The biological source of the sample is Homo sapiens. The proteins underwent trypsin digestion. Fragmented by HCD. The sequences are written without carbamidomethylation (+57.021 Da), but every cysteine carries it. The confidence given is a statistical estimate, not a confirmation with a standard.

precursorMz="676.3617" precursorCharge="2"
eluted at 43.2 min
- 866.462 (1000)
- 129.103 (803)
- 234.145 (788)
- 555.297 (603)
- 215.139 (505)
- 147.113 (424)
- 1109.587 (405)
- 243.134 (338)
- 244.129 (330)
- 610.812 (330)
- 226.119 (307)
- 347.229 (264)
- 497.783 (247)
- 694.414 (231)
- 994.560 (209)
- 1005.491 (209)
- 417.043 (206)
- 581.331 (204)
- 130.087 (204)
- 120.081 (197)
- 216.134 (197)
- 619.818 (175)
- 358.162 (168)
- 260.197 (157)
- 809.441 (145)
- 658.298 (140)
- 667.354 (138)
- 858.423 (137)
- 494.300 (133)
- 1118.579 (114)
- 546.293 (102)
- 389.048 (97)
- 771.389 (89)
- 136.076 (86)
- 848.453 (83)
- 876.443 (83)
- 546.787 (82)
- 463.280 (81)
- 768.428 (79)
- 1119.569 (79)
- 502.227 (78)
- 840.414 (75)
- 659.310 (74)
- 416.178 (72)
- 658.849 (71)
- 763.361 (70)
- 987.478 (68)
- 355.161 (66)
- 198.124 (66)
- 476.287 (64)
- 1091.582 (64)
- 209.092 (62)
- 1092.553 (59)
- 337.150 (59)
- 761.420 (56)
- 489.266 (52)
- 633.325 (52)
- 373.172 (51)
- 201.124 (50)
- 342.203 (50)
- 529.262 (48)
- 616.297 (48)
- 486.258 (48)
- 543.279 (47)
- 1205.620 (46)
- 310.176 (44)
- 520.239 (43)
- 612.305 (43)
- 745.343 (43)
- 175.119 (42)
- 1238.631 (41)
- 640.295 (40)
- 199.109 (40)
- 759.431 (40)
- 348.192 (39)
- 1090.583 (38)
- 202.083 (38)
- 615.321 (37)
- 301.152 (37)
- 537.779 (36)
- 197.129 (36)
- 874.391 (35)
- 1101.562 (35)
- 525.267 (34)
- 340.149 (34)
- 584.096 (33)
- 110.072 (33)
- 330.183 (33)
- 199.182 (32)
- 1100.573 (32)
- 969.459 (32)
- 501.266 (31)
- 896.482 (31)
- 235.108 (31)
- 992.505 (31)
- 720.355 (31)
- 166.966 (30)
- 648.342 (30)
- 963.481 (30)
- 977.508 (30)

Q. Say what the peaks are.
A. 120.081 is immonium F, 129.103 is y1-H2O, 130.087 is y1-NH3, 147.113 is y1, 201.124 is internal LS, 215.139 is a2, 216.134 is y2-H2O, 234.145 is y2, 235.108 is internal SF, 243.134 is b2, 244.129 is internal N(+0.98)K, 301.152 is internal N(+0.98)KG, 330.183 is internal LSF-H2O, 340.149 is b3-H2O, 347.229 is y3, 348.192 is internal LSF, 355.161 is internal EN(+0.98)K-H2O, 358.162 is b3, 373.172 is internal EN(+0.98)K, 416.178 is internal N(+0.98)KGD, 476.287 is y4-H2O, 486.258 is b4, 489.266 is y9-NH3 2+, 494.300 is y4, 497.783 is y9 2+, 525.267 is b5-H2O, 543.279 is b5, 546.293 is y10-H2O 2+, 546.787 is y10-NH3 2+, 555.297 is y10 2+, 581.331 is y5, 610.812 is y11-H2O 2+, 619.818 is y11 2+, 640.295 is b6-H2O, 667.354 is prec-H2O 2+, 694.414 is y6, 771.389 is b7, 809.441 is y7, 840.414 is b8-H2O, 848.453 is y8-H2O, 858.423 is b8, 866.462 is y8, 987.478 is b9-H2O, 994.560 is y9, 1005.491 is b9, 1090.583 is a10, 1091.582 is y10-H2O, 1092.553 is y10-NH3, 1100.573 is b10-H2O, 1109.587 is y10, 1118.579 is b10, 1238.631 is y11

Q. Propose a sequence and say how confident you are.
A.
* LEN(+0.98)KGDLSFLSK 0.99